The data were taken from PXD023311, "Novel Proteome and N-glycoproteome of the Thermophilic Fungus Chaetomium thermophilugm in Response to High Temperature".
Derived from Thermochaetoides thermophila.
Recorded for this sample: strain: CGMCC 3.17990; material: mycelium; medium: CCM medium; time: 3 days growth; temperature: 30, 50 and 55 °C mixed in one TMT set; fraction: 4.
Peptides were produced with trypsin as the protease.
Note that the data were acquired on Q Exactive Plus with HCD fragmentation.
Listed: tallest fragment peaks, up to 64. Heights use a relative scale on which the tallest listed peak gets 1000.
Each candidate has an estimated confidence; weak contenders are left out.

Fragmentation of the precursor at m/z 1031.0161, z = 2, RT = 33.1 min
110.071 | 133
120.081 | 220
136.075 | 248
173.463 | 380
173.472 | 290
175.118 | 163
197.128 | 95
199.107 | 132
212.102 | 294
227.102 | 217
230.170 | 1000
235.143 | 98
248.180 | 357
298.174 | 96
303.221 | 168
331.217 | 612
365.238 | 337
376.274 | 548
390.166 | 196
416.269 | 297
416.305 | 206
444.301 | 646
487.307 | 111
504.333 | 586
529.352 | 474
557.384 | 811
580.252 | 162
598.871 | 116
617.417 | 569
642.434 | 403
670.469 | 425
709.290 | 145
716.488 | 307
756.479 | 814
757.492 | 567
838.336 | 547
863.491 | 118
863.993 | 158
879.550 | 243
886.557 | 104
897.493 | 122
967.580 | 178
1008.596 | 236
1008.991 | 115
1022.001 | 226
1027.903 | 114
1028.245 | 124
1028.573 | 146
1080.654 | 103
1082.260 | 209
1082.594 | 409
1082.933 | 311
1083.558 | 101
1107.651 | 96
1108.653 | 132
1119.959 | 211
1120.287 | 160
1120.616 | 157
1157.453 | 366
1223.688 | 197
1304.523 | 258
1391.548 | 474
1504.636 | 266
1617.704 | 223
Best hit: (+229.16)-TILLSFGFDEEC(+57.02)SGTR - 0.90
PTMs: a TMT 6/10/11-plex tag on the N-terminus and carbamidomethylation on C12; Matched intensity: 43%; Cleavages seen: 11 of 15; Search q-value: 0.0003; From protein: Peptidase M20 dimerisation domain-containing protein (CTHT_0031810, G0S4V5); Protein positions: 240-255; Organism: Chaetomium thermophilum
Ions assigned: 230.170 (cleaved tag), 557.384 (b3), 444.301 (b2), 331.217 (b1), 757.492 (b5), 838.336 (y7), 1391.548 (y12), 670.469 (b4), 1157.453 (y10), 1504.636 (y13), 1304.523 (y11), 1022.001 (precursor-H2O++), 1617.704 (y14), 120.081 (Imm-F), 416.305 (a2), 1223.688 (b9), 303.221 (a1), 175.118 (y1), 580.252 (y5), 709.290 (y6), 1108.653 (b8), 886.557 (b6-H2O)